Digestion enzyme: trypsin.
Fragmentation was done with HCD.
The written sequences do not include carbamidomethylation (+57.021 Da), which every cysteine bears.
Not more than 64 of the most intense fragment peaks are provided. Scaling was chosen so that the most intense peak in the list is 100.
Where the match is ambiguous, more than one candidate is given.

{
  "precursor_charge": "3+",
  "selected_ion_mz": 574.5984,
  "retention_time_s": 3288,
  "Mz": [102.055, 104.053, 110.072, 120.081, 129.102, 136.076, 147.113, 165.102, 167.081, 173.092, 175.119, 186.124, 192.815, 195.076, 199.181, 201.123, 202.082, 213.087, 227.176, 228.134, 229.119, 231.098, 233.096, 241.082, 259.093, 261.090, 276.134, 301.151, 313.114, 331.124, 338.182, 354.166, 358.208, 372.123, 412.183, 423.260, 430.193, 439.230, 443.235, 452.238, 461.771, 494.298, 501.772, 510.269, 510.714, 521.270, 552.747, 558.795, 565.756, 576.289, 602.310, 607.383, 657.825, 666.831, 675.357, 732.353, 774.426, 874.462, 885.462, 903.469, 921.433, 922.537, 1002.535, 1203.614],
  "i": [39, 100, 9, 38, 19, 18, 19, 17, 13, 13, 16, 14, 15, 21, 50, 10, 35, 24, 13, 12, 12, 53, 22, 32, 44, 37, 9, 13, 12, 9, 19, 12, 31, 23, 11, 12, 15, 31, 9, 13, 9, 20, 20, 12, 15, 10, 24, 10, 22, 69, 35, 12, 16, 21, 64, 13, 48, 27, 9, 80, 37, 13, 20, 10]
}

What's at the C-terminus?
Arginine (R).

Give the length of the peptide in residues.
Peptide length = 14 residues.

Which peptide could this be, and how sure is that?
EEMQ[+0.9840]SNVEVVHTYR [0.99]

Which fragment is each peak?
a1+ 102.055
imm(M) 104.053
imm(H) 110.072
imm(Y) 136.076
y1+ 175.119
internal-VE-CO 201.123
internal-SN 202.082
internal-VE 229.119
a2+ 231.098
internal-EM-CO 233.096
b2-H2O+ 241.082
b2+ 259.093
internal-EM 261.090
internal-SNV 301.151
internal-Q[+0.9840]SN-H2O 313.114
internal-Q[+0.9840]SN 331.124
y2+ 338.182
b3-H2O+ 372.123
internal-Q[+0.9840]SNV 430.193
y3+ 439.230
y7-H2O++ 443.235
y7++ 452.238
y8++ 501.772
y9++ 558.795
y4+ 576.289
y10++ 602.310
y11-H2O++ 657.825
y11++ 666.831
y5+ 675.357
y12++ 732.353
y6+ 774.426
y7-H2O+ 885.462
y7+ 903.469
y8+ 1002.535
y10+ 1203.614

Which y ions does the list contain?
y1, y2, y3, y4, y5, y6, y7, y8, y9, y10, y11 and y12.

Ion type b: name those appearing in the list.
b2.